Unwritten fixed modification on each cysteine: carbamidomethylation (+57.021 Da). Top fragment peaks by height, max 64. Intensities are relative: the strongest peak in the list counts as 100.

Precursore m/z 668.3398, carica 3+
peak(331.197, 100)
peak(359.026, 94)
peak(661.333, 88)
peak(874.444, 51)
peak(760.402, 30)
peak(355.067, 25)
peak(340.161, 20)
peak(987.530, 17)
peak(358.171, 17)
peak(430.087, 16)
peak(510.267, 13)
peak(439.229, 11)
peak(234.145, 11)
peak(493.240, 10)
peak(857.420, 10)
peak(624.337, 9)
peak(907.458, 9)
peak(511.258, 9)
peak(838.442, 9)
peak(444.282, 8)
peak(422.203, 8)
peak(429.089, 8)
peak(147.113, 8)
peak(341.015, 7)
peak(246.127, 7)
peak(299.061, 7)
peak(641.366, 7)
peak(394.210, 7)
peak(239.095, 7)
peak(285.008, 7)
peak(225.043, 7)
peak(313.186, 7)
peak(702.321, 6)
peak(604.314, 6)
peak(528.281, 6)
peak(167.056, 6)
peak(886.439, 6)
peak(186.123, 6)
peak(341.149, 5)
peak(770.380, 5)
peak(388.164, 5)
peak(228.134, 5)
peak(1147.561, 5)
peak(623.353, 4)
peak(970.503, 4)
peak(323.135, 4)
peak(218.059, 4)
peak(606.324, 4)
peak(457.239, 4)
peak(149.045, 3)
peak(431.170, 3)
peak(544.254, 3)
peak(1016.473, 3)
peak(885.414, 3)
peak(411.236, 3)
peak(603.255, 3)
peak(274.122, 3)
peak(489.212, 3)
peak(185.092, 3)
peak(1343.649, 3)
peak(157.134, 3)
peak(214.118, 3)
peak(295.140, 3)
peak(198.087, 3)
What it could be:
- EGK(+43.01)VALGGTCLNVGCIPSK [90%]
Modifications: carbamylation on K3 | Chemical formula: C83H143N25O28S2 | Error: -0.0 ppm | Protein's organism: Pseudomonas aeruginosa | Observed mass: 2001.998 Da | Order not shown by the fragments: E1-G2, G7-T9
Ions assigned:
peak(331.197, 100) <y3>
peak(359.026, 94) <none>
peak(661.333, 88) <y6>
peak(874.444, 51) <y8>
peak(760.402, 30) <y7>
peak(355.067, 25) <none>
peak(340.161, 20) <b3-H2O>
peak(987.530, 17) <y9>
peak(358.171, 17) <b3>
peak(430.087, 16) <none>
peak(510.267, 13) <b5-H2O>
peak(439.229, 11) <b4-H2O>
peak(234.145, 11) <y2>
peak(493.240, 10) <none>
peak(857.420, 10) <y8-NH3>
peak(624.337, 9) <b6-NH3>
peak(907.458, 9) <none>
peak(511.258, 9) <none>
peak(838.442, 9) <b9-H2O>
peak(444.282, 8) <y4>
peak(422.203, 8) <none>
peak(429.089, 8) <none>
peak(147.113, 8) <y1>
peak(341.015, 7) <none>
peak(246.127, 7) <int. CL-CO>
peak(299.061, 7) <none>
peak(641.366, 7) <b6>
peak(394.210, 7) <none>
peak(239.095, 7) <none>
peak(285.008, 7) <none>
peak(225.043, 7) <none>
peak(313.186, 7) <y3-H2O>
peak(702.321, 6) <none>
peak(604.314, 6) <y5>
peak(528.281, 6) <b5>
peak(167.056, 6) <none>
peak(886.439, 6) <none>
peak(186.123, 6) <int. NV-CO>
peak(341.149, 5) <b3-NH3>
peak(770.380, 5) <none>
peak(388.164, 5) <int. CLN>
peak(228.134, 5) <int. LN>
peak(1147.561, 5) <y10>
peak(623.353, 4) <b6-H2O>
peak(970.503, 4) <y9-NH3>
peak(323.135, 4) <none>
peak(218.059, 4) <int. GC>
peak(606.324, 4) <y17+++>
peak(457.239, 4) <b4>
peak(149.045, 3) <none>
peak(431.170, 3) <int. NVGC>
peak(544.254, 3) <none>
peak(1016.473, 3) <b10>
peak(885.414, 3) <none>
peak(411.236, 3) <none>
peak(603.255, 3) <none>
peak(274.122, 3) <int. CL>
peak(489.212, 3) <int. TCLN>
peak(185.092, 3) <int. PS>
peak(1343.649, 3) <none>
peak(157.134, 3) <none>
peak(214.118, 3) <int. NV>
peak(295.140, 3) <none>
peak(198.087, 3) <none>

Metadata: Sample from Pseudomonas aeruginosa BWHPSA046. Target proteins of the cyclophostin/cyclipostin analog inhibitor probe CyC32yne were captured from a total lysate of Pseudomonas aeruginosa PAO1 by click-chemistry activity-based protein profiling. Probe-treated lysate was compared with a DMSO control lysate by label-free proteomics. Experimental condition: strain: PAO1; material: total cell lysate; extract: streptavidin enrichment of desthiobiotin-clicked proteins. Proteins were cut into peptides with trypsin. The mass spectrometer used for acquisition was Q Exactive Plus. Peaks come from MaxQuant's processed lists, in which most multiply charged fragments are given as 1+.